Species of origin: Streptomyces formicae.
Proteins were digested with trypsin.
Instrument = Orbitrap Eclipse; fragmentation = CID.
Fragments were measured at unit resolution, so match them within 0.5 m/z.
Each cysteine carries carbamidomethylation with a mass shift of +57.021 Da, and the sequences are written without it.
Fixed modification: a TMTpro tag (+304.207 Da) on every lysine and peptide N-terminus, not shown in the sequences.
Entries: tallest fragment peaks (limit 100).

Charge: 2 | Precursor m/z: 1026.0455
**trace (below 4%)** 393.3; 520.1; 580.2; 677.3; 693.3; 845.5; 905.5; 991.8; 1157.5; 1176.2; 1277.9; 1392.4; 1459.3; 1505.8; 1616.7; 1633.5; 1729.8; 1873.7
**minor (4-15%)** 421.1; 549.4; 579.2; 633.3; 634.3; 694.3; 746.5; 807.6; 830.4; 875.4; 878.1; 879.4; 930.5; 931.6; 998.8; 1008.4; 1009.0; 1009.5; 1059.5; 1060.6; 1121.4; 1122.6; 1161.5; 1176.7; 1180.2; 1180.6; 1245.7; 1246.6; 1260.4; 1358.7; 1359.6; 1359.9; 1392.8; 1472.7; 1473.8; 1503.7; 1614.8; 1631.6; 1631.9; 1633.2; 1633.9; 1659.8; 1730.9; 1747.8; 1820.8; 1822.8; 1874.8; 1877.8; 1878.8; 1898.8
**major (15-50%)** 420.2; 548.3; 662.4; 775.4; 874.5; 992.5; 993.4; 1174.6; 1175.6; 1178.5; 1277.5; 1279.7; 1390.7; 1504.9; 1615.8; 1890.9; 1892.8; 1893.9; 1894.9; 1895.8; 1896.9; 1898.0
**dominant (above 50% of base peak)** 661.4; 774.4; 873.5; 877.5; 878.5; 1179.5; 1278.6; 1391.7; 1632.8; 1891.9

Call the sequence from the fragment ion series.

Charge 2+ and m/z 1026.0455 put the neutral mass of the precursor at 2050.076 Da.

Beginning at water plus a proton (19.018), read the y ions from the C-terminus:
y? 393.3: +374.3 = a gap (residues unknown)
y? 579.2: +185.9 = W
y? 693.3: +114.1 = N
y? 877.5: +184.2 = a gap that may be A + L/I, or P + S (this step gives no order)
y? 992.5: +115.0 = D
y? 1121.4: +128.9 = E
y? 1178.5: +57.1 = G
y? 1277.5: +99.0 = V
y? 1390.7: +113.2 = L/I
y? 1503.7: +113.0 = L/I
y? 1631.9: +128.2 = Q
Delta (MH+ - last y): 419.2 = D with the terminal +304.21

Series: b; read from: N-terminus; start: a proton (1.007):
b1 420.2: +419.2 = D with the terminal +304.21
b2 548.3: +128.1 = Q
b3 661.4: +113.1 = L/I
b4 774.4: +113.0 = L/I
b5 873.5: +99.1 = V
b6 930.5: +57.0 = G
b7 1059.5: +129.0 = E
b8 1174.6: +115.1 = D
b9 1245.7: +71.1 = A
b10 1358.7: +113.0 = L/I
b11 1472.7: +114.0 = N
b13 1729.8: +257.1 = a gap that may be A + W, or C(+57.02) + P, or E + Q, or R + T (this step gives no order)
MH+ less water exceeds the last b ion by 303.3, corresponding to a gap that may be F + R, or M(+15.99) + R (this step gives no order)

Across the two ladders, b 1729.8 to the complement of y 393.3: 71.0 = A

Together the steps give DQLLVGEDALNWA<gap 303.3>, with each open stretch written as its mass. Leu and Ile weigh the same, so both are written L.

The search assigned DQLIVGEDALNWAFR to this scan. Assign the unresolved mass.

FR accounts for the 303.3 gap (calc. 303.170).
Peptide mass: 2050.081 Da (calculated).

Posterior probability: 99%
Marked peaks: 393.3 = y3, 420.2 = b1, 421.1 = b1 M+1, 548.3 = b2, 549.4 = b2 M+1, 579.2 = y4, 633.3 = a3, 661.4 = b3, 662.4 = b3 M+1, 693.3 = y5, 746.5 = a4, 774.4 = b4, 775.4 = b4 M+1, 845.5 = a5, 873.5 = b5, 874.5 = b5 M+1, 877.5 = y7, 930.5 = b6, 931.6 = b6 M+1, 992.5 = y8, 1059.5 = b7, 1060.6 = b7 M+1, 1121.4 = y9, 1157.5 = b8-NH3, 1161.5 = y10-NH3, 1174.6 = b8, 1178.5 = y10, 1245.7 = b9, 1277.5 = y11, 1358.7 = b10, 1359.6 = b10 M+1, 1390.7 = y12, 1472.7 = b11, 1503.7 = y13, 1614.8 = y14-NH3, 1631.9 = y14, 1729.8 = b13